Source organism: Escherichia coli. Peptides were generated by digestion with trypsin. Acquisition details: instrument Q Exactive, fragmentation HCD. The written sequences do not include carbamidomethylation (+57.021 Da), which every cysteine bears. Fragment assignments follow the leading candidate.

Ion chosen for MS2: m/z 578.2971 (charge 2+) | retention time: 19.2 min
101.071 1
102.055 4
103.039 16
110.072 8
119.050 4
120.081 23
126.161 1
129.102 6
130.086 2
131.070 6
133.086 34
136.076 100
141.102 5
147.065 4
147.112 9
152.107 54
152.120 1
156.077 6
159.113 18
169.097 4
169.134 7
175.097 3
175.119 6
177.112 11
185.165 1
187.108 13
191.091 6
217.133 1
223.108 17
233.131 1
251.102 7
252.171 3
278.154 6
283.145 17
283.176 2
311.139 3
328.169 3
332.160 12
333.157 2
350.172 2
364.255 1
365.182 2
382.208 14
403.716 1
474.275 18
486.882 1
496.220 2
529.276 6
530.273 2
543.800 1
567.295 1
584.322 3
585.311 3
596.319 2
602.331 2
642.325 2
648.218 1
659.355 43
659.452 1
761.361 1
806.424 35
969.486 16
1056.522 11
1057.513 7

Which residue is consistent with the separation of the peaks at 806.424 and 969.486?
A difference of 163.062 is observed; it matches tyrosine (Y), residue mass 163.063.

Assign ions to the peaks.
101.071 = Imm-Q, 120.081 = Imm-F, 129.102 = y1-H2O, 130.086 = y1-NH3, 136.076 = Imm-Y, 147.112 = y1, 159.113 = a2, 169.097 = b2-H2O, 187.108 = b2, 223.108 = internal SY-CO, 251.102 = internal SY, 278.154 = y2, 283.145 = internal YF-CO, 311.139 = internal YF, 328.169 = internal K[Crotonyl]M, 332.160 = b3-H2O, 333.157 = internal FGQ, 350.172 = b3, 382.208 = internal GQK[Crotonyl], 403.716 = y6(2+), 474.275 = y3, 496.220 = internal YFGQ, 529.276 = internal FGQK[Crotonyl], 584.322 = y4-H2O, 585.311 = y4-NH3, 602.331 = y4, 642.325 = y5-NH3, 659.355 = y5, 806.424 = y6, 969.486 = y7, 1056.522 = y8

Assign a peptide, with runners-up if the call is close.
VSYFGQK[Crotonyl]MK, probability 99%

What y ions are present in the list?
y1, y2, y3, y4, y5, y6, y7 and y8.